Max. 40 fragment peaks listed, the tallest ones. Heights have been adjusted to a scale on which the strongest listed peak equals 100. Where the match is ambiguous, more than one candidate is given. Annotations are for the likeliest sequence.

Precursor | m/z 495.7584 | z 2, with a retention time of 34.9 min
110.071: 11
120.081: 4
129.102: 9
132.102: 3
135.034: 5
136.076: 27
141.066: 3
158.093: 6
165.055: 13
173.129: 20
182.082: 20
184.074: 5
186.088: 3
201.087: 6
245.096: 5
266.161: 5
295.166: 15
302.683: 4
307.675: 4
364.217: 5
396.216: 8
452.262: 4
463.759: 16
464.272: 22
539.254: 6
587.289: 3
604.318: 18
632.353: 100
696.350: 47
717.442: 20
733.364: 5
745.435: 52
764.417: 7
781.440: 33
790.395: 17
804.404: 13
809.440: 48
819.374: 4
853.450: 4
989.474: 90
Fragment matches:
- y1 +Y, 182.082
- y2 +L, 295.166
- y4 +PM(ox), 539.254
- y7 +KVS, 853.450
- b2 +HK, 266.161
- b4 +VS, 452.262
- b6 +PM(ox), 696.350
- b7 +L, 809.440
- b6-CH4SO, 632.353
- b7-CH4SO, 745.435
- b7-H2O^2+, 396.216
- a7, 781.440
- prec-CH4SO^2+, 463.759
- imm. H, 110.071
- imm. Y, 136.076
ID: HKVSPM(ox)LY
ID confidence: almost certain
Chemical formula: C45H71N11O12S | Precursor error: +1.8 ppm | Share of listed intensity explained: 57% | Bond coverage: 5 of 7 | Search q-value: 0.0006 | Protein match: Cullin-4A (CUL4A, Q13619) | Position in protein: 96-103 | Protein's organism: Homo sapiens | Order not fixed by the main ion series: V3-S4, P5-M6

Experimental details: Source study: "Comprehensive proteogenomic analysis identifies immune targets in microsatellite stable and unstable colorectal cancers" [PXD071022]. The analysed material came from Homo sapiens. Recorded for this sample: material: primary tumor tissue (colon); clinical group: colorectal adenocarcinoma; extract: HLA class I peptides (W6/32 immunoprecipitation). The peptides were measured without protease digestion. Recorded on Orbitrap Ascend.